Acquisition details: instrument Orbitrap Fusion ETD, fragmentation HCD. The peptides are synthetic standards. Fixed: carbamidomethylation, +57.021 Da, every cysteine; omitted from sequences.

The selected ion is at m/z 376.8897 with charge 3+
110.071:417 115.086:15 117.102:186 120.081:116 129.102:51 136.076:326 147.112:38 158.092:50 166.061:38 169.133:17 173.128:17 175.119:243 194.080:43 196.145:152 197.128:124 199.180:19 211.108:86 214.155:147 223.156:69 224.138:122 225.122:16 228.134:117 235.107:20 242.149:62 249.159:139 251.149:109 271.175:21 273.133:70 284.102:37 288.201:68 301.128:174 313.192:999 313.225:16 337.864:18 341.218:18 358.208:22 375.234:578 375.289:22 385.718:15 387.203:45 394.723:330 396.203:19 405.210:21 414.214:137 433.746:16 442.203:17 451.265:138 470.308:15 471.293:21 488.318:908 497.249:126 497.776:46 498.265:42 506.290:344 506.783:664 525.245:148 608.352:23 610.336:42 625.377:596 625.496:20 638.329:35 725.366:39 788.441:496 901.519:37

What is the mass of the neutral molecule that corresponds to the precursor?
Result 1127.647 Da; calc: (m/z − 1.00728) × 3.

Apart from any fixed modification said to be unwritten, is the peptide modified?
No.

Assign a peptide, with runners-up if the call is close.
VQLYHLSLR [confident]

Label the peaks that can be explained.
175.119 y1, 288.201 y2, 375.234 y3, 488.318 y4, 625.377 y5, 313.192 y5(2+), 788.441 y6, 394.723 y6(2+), 901.519 y7, 451.265 y7(2+), 228.134 b2, 341.218 b3, 158.092 y1-NH3, 271.175 y2-NH3, 358.208 y3-NH3, 470.308 y4-H2O, 471.293 y4-NH3, 608.352 y5-NH3, 385.718 y6-H2O(2+), 506.290 y8-H2O(2+), 506.783 y8-NH3(2+), 211.108 b2-NH3, 313.225 a3, 214.155 int QL-CO, 223.156 int HL-CO, 242.149 int QL, 251.149 int HL, 273.133 int YH-CO, 301.128 int YH, 405.210 int QLY, 414.214 int LYH, 110.071 imm. H, 136.076 imm. Y